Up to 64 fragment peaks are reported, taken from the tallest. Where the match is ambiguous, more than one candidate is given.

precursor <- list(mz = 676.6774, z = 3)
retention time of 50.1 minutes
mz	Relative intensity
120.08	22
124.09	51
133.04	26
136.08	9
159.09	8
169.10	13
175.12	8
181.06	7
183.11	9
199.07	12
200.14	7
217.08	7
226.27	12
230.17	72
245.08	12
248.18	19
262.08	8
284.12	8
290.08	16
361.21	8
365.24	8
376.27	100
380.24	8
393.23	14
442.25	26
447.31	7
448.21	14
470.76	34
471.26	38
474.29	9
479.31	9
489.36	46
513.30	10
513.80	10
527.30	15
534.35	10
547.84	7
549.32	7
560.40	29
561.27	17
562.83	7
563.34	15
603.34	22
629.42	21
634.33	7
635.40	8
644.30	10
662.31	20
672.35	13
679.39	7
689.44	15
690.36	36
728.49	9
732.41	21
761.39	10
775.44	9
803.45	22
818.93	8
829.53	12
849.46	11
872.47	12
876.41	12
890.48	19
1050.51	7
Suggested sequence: (tmt)-MLESLSC(cam)EC(cam)EAIK(tmt) (prob. 99%)
Mass error: -1.9 ppm; Species: Homo sapiens; Order not fixed by the main ion series: none
Fragment matches:
m/z 133.04: imm. C(cam)
m/z 230.17: whole tag
m/z 361.21: b1
m/z 376.27: y1
m/z 474.29: b2
m/z 489.36: y2
m/z 560.40: y3
m/z 603.34: b3
m/z 672.35: b4-H2O
m/z 689.44: y4
m/z 690.36: b4
m/z 803.45: b5
m/z 849.46: y5
m/z 872.47: b6-H2O
m/z 890.48: b6
m/z 1050.51: b7

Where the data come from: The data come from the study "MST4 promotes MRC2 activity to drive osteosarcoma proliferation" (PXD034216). The sample comes from Homo sapiens. Experimental condition: strain: SaOS-2; material: osteosarcoma cells; tmt mix: MST4 overexpression and empty vector control, three replicates each. Digestion: trypsin. Acquisition: HCD on Orbitrap Fusion.